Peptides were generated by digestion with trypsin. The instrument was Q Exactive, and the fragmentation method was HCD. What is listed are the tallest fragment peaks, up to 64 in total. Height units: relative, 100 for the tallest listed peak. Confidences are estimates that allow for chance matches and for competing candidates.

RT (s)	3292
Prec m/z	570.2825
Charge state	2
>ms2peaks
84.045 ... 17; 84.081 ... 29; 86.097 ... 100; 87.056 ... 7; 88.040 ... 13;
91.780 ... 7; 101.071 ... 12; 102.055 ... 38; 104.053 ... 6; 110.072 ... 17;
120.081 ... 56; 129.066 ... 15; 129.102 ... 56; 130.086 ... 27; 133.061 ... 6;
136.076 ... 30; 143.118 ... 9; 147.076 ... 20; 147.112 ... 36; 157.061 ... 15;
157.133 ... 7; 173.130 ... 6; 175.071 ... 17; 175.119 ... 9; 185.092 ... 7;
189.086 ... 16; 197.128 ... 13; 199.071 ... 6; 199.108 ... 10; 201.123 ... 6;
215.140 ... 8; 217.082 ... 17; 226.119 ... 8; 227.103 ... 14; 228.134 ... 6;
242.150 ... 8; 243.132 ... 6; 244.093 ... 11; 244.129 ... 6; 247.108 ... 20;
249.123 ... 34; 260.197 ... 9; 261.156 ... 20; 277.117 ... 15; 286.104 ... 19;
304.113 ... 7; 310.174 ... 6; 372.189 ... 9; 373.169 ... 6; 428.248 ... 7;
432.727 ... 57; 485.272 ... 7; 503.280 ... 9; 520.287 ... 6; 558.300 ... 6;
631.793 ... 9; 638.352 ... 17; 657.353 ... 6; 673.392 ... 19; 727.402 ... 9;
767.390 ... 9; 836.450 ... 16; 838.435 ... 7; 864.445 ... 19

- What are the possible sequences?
  SSEYGLLENK (prob. 0.99)

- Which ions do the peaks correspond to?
  86.097,Imm-L/I
129.102,y_1-18
102.055,Imm-E
147.112,y_1
136.076,Imm-Y
84.081,Imm-K-17
130.086,y_1-17
261.156,y_2
147.076,a_2
673.392,y_6
286.104,b_3-18
84.045,Imm-E-18
175.071,b_2
836.450,y_7
157.061,b_2-18
503.280,y_4
372.189,y_3-18
87.056,Imm-N
304.113,b_3
485.272,y_4-18
244.129,y_2-17
373.169,y_3-17

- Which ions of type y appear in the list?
  y1, y2, y4, y6 and y7.